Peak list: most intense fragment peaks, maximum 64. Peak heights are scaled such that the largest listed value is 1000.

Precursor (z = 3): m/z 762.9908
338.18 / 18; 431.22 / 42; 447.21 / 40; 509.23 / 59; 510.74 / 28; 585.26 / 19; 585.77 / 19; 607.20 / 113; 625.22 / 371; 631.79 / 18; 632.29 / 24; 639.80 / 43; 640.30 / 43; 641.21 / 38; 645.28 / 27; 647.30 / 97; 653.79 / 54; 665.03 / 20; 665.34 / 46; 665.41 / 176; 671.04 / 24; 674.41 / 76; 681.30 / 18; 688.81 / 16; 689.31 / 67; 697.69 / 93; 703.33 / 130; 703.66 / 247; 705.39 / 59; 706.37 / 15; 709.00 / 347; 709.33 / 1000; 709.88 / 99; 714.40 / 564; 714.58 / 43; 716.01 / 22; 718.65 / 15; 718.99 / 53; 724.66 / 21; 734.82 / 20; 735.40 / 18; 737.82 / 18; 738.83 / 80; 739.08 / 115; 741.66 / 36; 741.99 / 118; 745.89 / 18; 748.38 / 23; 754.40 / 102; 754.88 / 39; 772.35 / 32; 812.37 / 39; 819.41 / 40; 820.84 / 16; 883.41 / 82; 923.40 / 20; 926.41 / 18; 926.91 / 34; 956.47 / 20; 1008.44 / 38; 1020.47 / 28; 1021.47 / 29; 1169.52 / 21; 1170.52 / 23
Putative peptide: (tmt)-DMGNPS(ph)NNQHAM(ox)NNVYR
Certainty: 90%
Mods: a TMT 6/10/11-plex tag on the N-terminus, phosphorylation on S6 and oxidation on M12
Bonds covered: 8 of 16
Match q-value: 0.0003
Protein: NTF2 domain-containing protein (PF3D7_1423700, Q8ILL5)
Residues: 294-310
Observed mass: 2285.951 Da
Assignments:
338.18 / 18 y2; 431.22 / 42 unassigned; 447.21 / 40 unassigned; 509.23 / 59 unassigned; 510.74 / 28 y8++; 585.26 / 19 unassigned; 585.77 / 19 unassigned; 607.20 / 113 unassigned; 625.22 / 371 unassigned; 631.79 / 18 y10++; 632.29 / 24 y10++ isotope; 639.80 / 43 unassigned; 640.30 / 43 unassigned; 641.21 / 38 unassigned; 645.28 / 27 unassigned; 647.30 / 97 b4; 653.79 / 54 b10-H3PO4++; 665.03 / 20 unassigned; 665.34 / 46 y5; 665.41 / 176 unassigned; 671.04 / 24 unassigned; 674.41 / 76 unassigned; 681.30 / 18 unassigned; 688.81 / 16 y11++; 689.31 / 67 b11-H3PO4++; 697.69 / 93 unassigned; 703.33 / 130 unassigned; 703.66 / 247 unassigned; 705.39 / 59 unassigned; 706.37 / 15 unassigned; 709.00 / 347 unassigned; 709.33 / 1000 unassigned; 709.88 / 99 unassigned; 714.40 / 564 unassigned; 714.58 / 43 unassigned; 716.01 / 22 unassigned; 718.65 / 15 unassigned; 718.99 / 53 unassigned; 724.66 / 21 unassigned; 734.82 / 20 unassigned; 735.40 / 18 unassigned; 737.82 / 18 unassigned; 738.83 / 80 unassigned; 739.08 / 115 unassigned; 741.66 / 36 precursor-CH4SO+++; 741.99 / 118 unassigned; 745.89 / 18 unassigned; 748.38 / 23 y6-CH4SO; 754.40 / 102 unassigned; 754.88 / 39 unassigned; 772.35 / 32 unassigned; 812.37 / 39 y6; 819.41 / 40 y7-CH4SO; 820.84 / 16 y13++; 883.41 / 82 y7; 923.40 / 20 unassigned; 926.41 / 18 b15-H3PO4++; 926.91 / 34 b15-H3PO4++ isotope; 956.47 / 20 y8-CH4SO; 1008.44 / 38 unassigned; 1020.47 / 28 y8; 1021.47 / 29 y8 isotope; 1169.52 / 21 b9-H3PO4; 1170.52 / 23 b9-H3PO4 isotope

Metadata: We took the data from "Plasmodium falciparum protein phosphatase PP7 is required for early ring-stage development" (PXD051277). The sample was prepared from Plasmodium falciparum 3D7. The sample: strain: 3D7 DiCre PP7-HA:loxP; material: schizonts (saponin-lysed parasite pellet); medium: RPMI 1640 with Albumax II in human erythrocytes; extract: SMOAC phosphopeptide enrichment, basic reversed-phase fractionation; tmt channels: vehicle (DMSO) vs rapamycin-induced PP7 disruption, 5 each; fraction: fraction 4. Peptides were produced with trypsin as the protease. Spectra were acquired by CID fragmentation; the instrument was Orbitrap Eclipse.